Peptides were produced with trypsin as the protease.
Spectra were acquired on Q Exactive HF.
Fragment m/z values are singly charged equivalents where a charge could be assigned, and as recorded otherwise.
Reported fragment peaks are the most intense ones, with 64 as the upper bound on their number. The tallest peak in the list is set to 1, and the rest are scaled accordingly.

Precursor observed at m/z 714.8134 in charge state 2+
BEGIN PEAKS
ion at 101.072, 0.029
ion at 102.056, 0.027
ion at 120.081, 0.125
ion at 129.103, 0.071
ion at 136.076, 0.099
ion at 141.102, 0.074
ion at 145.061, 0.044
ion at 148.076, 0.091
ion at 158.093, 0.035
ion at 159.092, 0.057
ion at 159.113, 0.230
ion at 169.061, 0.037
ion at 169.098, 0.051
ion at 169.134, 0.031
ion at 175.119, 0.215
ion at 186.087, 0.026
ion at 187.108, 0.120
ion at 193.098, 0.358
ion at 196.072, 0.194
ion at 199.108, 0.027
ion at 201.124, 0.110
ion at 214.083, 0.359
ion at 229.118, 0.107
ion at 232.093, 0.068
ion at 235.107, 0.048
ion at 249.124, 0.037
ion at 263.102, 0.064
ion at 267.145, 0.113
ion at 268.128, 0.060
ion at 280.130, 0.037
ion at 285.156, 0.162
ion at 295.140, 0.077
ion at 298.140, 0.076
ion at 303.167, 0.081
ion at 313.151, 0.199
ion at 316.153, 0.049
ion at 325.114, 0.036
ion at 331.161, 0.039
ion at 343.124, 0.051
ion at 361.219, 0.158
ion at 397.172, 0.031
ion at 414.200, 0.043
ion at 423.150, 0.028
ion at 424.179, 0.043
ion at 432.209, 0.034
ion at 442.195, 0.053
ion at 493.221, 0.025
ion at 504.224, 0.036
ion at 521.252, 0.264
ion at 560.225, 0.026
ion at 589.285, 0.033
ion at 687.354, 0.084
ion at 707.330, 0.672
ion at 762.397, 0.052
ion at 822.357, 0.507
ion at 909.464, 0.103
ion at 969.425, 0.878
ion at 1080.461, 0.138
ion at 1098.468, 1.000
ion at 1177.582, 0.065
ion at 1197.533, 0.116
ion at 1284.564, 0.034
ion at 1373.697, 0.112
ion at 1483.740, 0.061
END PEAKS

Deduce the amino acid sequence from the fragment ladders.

Precursor m/z = 714.8134, charge = 2+, neutral mass = 1427.612 Da.

y series, reading in from the C-terminus, initial value water plus a proton (19.018):
y1 175.119: +156.101 = R
y3 361.219: +186.100 = a gap, perhaps S + V
y4 521.252: +160.033 = C(+57.02)
y5 707.330: +186.078 = W
y6 822.357: +115.027 = D
y7 969.425: +147.068 = F
y8 1098.468: +129.043 = E
y9 1197.533: +99.065 = V
y10 1284.564: +87.031 = S
Interval from the last y ion to the full peptide (MH+): 144.06 = a gap, perhaps G + S

b ions, from the N-terminus, starting at a proton (1.007):
b2 145.061: +144.054 = a gap, perhaps G + S
b3 232.093: +87.032 = S
b4 331.161: +99.068 = V

These steps get as far as {144.054}SVEFDWC[Carbamidomethyl]{186.100}R, leaving the gaps open.

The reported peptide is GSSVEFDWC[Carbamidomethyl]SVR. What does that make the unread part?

144.054: GS, 144.053 by calculation
186.100: SV, 186.100 by calculation
The peptide's calculated mass is 1427.614 Da.

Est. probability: 99%
Peaks accounted for:
  102.056 Imm-E
  120.081 Imm-F
  145.061 b2
  158.093 y1-NH3
  159.092 Imm-W
  159.113 int(SV-CO)
  169.098 int(SV-H2O)
  175.119 y1
  187.108 int(SV)
  201.124 int(VE-CO)
  214.083 b3-H2O
  229.118 int(VE)
  232.093 b3
  235.107 int(FD-CO)
  263.102 int(FD)
  298.140 int(SVE-H2O)
  303.167 a4
  313.151 b4-H2O
  316.153 int(SVE)
  331.161 b4
  361.219 y3
  442.195 b5-H2O
  504.224 y4-NH3
  521.252 y4
  707.330 y5
  822.357 y6
  969.425 y7
  1080.461 y8-H2O
  1098.468 y8
  1197.533 y9
  1284.564 y10